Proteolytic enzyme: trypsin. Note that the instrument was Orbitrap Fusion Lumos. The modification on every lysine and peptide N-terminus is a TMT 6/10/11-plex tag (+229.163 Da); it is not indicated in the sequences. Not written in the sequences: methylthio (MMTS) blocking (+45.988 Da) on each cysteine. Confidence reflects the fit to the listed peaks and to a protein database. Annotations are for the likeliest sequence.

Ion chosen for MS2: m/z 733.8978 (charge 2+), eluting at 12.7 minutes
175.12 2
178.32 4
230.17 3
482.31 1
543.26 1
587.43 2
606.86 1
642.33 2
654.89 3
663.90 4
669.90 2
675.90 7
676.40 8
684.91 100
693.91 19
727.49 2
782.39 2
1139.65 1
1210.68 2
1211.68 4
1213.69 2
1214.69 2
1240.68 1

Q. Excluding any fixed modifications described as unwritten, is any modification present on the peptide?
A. Yes. To report: phosphorylation on S3.

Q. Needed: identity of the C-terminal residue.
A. Arginine, written R.

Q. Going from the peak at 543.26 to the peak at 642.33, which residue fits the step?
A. Measured gap 99.07 versus residue mass 99.07: a match to valine (V).

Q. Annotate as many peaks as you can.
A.
y1: 175.12
y5: 543.26
y6: 642.33
b1: 587.43
y8-H3PO4: 782.39
b3-H3PO4: 727.49
b5-H3PO4²⁺: 482.31
parent-H3PO4²⁺: 684.91
cleaved tag: 230.17

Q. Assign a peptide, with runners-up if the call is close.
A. KAS[Phospho]VHSSGR (almost certain)

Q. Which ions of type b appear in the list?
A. b1.

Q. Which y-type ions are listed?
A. y1, y5 and y6.